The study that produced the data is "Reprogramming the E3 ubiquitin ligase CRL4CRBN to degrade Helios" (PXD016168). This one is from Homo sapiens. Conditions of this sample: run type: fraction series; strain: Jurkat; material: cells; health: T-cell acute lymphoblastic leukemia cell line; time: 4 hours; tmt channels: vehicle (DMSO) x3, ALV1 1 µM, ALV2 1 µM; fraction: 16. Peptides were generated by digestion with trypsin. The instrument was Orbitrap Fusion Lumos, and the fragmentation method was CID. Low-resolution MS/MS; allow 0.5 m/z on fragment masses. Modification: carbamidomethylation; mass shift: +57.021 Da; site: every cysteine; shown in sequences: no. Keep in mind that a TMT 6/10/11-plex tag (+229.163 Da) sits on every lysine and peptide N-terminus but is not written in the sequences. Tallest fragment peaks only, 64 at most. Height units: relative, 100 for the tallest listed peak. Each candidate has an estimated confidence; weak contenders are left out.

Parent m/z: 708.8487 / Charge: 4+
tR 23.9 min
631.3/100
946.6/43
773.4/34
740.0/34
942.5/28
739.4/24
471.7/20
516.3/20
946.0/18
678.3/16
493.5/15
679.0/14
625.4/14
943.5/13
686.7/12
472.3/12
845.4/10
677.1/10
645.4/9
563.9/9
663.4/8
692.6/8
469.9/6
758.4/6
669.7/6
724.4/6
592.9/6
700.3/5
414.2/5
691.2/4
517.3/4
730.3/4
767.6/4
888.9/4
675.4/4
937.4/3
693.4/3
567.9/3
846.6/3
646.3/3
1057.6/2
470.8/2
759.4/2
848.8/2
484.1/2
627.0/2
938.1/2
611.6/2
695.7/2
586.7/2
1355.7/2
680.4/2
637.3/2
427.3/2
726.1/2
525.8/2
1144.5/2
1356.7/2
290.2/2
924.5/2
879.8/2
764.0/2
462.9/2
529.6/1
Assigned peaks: {"y2 +DR": 290.2, "y4 +PE": 516.3, "y5 +E": 645.4, "y6 +L": 758.4, "y7 +S": 845.4, "y8 +P": 942.5, "y8²⁺": 471.7, "y9 +D": 1057.6, "y10 +S": 1144.5, "y12 +PN": 1355.7, "y12²⁺": 678.3, "b9²⁺": 567.9, "b10²⁺ +S": 611.6, "b11²⁺ +Q": 675.4, "b13²⁺ +GA": 739.4, "b13³⁺": 493.5, "b17²⁺": 946.0, "b17³⁺": 631.3, "b18³⁺ +P": 663.4, "b21³⁺ +SLE": 773.4, "b15³⁺ or y10-H2O²⁺": 563.9, "b19-H2O³⁺ or b19-NH3³⁺": 686.7, "y4+i": 517.3, "y5+i": 646.3, "y6+i": 759.4, "y7+i": 846.6, "y8+i": 943.5, "y12+i": 1356.7}
Best hit: SGVVRPDGHSQGAPNSDPSLEPEDR 99%
PTMs: only the fixed ones
Chemical formula: C114[13C]4H187N36[15N]O44
Mass error: +0.7 ppm
Share of listed intensity explained: 63%
Cleavages seen: 12 of 24
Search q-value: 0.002
Stretches of unproven order: S1-H9, G12-A13, P14-N15, P22-E23, D24-R25